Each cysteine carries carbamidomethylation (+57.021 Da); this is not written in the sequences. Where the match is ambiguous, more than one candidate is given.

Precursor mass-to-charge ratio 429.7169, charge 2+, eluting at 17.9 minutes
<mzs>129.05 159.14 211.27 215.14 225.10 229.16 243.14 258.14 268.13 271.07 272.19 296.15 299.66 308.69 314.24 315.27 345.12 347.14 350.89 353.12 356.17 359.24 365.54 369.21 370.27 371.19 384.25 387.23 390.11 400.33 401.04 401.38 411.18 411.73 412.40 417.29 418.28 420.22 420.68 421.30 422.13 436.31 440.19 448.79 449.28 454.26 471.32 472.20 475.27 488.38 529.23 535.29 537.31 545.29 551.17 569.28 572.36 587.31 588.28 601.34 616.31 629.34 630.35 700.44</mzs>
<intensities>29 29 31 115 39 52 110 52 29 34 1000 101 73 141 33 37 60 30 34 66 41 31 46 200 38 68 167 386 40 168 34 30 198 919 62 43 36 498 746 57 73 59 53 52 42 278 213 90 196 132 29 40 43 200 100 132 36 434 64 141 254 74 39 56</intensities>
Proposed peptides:
1. EIAGTDPR	almost certain, 99%
PTMs: none; Elemental formula: C35H59N11O14; Error: -5.9 ppm; Intensity explained: 54%; Cleavages seen: 5 of 7; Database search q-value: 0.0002; Taxon: Prymnesium parvum; Order taken from the database: E1-I2, P7-R8
Ions assigned: 215.14 -> a2, 225.10 -> b2-H2O, 243.14 -> b2, 272.19 -> y2, 296.15 -> b3-H2O, 308.69 -> y6++, 314.24 -> b3, 353.12 -> b4-H2O, 369.21 -> y3-H2O, 371.19 -> b4, 387.23 -> y3, 420.68 -> p-H2O++, 454.26 -> b5-H2O, 471.32 -> y4-NH3, 488.38 -> y4, 545.29 -> y5, 569.28 -> b6-H2O, 587.31 -> b6, 588.28 -> b6 13C, 616.31 -> y6

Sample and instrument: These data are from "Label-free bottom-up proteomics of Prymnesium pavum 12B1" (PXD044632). The sample material stems from Prymnesium parvum. Sample details: strain: 12B1; material: lyophilized cell pellet; extract: tryptic peptides (urea/SDS lysate). Protein cleavage by trypsin. These are CID spectra acquired on Orbitrap Fusion. Fragment masses are of low resolution, good to about 0.5 m/z.